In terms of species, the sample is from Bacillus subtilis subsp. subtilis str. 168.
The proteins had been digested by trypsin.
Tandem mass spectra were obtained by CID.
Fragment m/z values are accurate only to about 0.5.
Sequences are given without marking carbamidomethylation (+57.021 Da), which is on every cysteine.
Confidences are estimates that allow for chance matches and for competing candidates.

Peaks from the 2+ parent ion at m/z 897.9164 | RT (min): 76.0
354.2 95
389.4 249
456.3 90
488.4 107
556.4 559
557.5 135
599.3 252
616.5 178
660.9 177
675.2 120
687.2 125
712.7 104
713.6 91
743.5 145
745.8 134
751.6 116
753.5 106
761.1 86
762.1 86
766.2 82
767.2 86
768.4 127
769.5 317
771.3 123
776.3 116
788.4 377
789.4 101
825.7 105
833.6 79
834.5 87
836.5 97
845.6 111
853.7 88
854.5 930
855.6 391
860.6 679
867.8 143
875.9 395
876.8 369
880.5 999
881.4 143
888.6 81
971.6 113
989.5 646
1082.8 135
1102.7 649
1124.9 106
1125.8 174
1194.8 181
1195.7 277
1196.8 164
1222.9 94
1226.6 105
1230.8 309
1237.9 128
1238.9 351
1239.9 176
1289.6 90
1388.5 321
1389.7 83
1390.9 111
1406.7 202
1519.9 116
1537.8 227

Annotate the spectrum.
389.4 y3; 488.4 y4; 616.5 y5; 769.5 y12^2; 788.4 b6-H2O; 833.6 y13^2; 860.6 y7; 989.5 y8; 1102.7 y9; 1230.8 y10; 1289.6 b10-H2O; 1390.9 y11; 1406.7 b11; 1519.9 b12 or y12-H2O; 1537.8 y12

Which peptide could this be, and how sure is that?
{"EQFCQLEDEQVIEK": "high, 99%"}

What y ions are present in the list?
y3, y4, y5, y7, y8, y9, y10, y11, y12 and y13.

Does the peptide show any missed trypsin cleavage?
None present.

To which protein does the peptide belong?
RNA polymerase sigma-H factor (sigH, P17869), residues 13 to 26.

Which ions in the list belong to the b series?
b11.